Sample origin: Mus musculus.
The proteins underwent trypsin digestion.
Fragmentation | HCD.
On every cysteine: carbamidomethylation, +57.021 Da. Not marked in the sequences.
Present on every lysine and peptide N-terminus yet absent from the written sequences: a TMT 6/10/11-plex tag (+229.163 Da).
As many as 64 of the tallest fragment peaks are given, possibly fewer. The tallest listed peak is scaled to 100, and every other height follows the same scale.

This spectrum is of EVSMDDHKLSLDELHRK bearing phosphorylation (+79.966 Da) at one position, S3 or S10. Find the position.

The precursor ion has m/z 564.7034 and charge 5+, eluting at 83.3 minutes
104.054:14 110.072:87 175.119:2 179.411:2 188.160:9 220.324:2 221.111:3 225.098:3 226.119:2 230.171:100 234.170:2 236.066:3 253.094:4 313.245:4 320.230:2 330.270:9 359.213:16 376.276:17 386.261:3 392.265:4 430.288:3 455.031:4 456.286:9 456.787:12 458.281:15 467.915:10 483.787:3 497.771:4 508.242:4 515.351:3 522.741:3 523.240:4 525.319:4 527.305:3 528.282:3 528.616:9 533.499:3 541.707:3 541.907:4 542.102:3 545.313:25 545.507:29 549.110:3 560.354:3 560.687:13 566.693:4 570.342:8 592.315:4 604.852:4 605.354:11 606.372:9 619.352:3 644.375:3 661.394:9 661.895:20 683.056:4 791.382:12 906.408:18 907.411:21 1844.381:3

The modified site is S10, giving EVSMDDHKLS(+79.97)LDELHRK. Looking at b3 at 545.313, b5 at 791.382 and b6 at 906.408, the match is with S10, not with S3.

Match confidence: secure, 99%
Fragment annotation: imm M = 104.05; imm H = 110.07; DH-CO internal = 225.10; cleaved tag = 230.17; DH internal = 253.09; b1 = 359.21; y1 = 376.28; a2 = 430.29; y5 2+ = 456.29; b2 = 458.28; y2-NH3 = 515.35; b3-H2O = 527.31; b3 = 545.31; y7 2+ = 570.34; y8-H3PO4 2+ = 604.85; y9-H3PO4 2+ = 661.39; b5 = 791.38; b6 = 906.41